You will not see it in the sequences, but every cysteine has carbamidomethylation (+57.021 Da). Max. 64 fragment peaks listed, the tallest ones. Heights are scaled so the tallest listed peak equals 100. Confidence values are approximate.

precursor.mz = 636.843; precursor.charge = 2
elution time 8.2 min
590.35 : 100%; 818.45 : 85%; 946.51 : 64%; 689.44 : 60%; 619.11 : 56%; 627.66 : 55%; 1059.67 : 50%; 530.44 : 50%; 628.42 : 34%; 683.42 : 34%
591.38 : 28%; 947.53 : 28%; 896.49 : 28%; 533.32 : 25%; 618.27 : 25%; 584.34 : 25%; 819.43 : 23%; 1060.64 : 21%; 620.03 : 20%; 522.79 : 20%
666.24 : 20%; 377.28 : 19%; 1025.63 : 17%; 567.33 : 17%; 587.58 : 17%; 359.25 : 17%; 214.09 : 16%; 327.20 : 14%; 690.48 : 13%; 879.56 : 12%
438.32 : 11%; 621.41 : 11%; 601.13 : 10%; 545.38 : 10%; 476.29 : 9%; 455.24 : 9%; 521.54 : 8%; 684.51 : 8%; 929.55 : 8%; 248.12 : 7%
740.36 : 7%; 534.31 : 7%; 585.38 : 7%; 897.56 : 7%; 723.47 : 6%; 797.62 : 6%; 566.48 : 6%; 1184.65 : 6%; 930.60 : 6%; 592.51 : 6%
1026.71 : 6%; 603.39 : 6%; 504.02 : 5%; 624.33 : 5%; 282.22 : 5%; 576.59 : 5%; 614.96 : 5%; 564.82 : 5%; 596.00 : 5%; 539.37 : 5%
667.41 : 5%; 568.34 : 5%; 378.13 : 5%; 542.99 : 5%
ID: VNLQEVGGVETK
Match probability: 0.99
Other candidates: none in contention
Modifications: none
Explained intensity: 76%
Cleavages seen: 10 of 11
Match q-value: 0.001
Taxon: Mus musculus
Neutral mass: 1271.671 Da
What each peak is: 214.09 is b2; 248.12 is y2; 327.20 is b3; 359.25 is y3-H2O; 377.28 is y3; 378.13 is y3 M+1; 438.32 is b4-NH3; 455.24 is b4; 476.29 is y4; 521.54 is y10-H2O(2+); 530.44 is y10(2+); 533.32 is y5; 534.31 is y5 M+1; 567.33 is b5-NH3; 568.34 is b5-NH3 M+1; 584.34 is b5; 585.38 is b5 M+1; 587.58 is y11(2+); 590.35 is y6; 591.38 is y6 M+1; 627.66 is precursor-H2O(2+); 683.42 is b6; 684.51 is b6 M+1; 689.44 is y7; 690.48 is y7 M+1; 723.47 is b7-NH3; 740.36 is b7; 818.45 is y8; 819.43 is y8 M+1; 879.56 is b9-NH3; 896.49 is b9; 897.56 is b9 M+1; 929.55 is y9-NH3; 946.51 is y9; 947.53 is y9 M+1; 1025.63 is b10; 1026.71 is b10 M+1; 1059.67 is y10; 1060.64 is y10 M+1

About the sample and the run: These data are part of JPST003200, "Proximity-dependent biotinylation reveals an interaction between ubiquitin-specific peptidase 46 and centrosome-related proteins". This sample is of Mus musculus origin. Experimental condition: strain: Neuro2a; material: cells; treatment: biotin; extract: streptavidin pull-down, SDS-PAGE gel slice, in-gel trypsin digest; method: nanoLC C18, LTQ-Orbitrap Velos Pro, data-dependent CID. Digestion: trypsin. The fragment scans are low resolution (about ±0.5 m/z).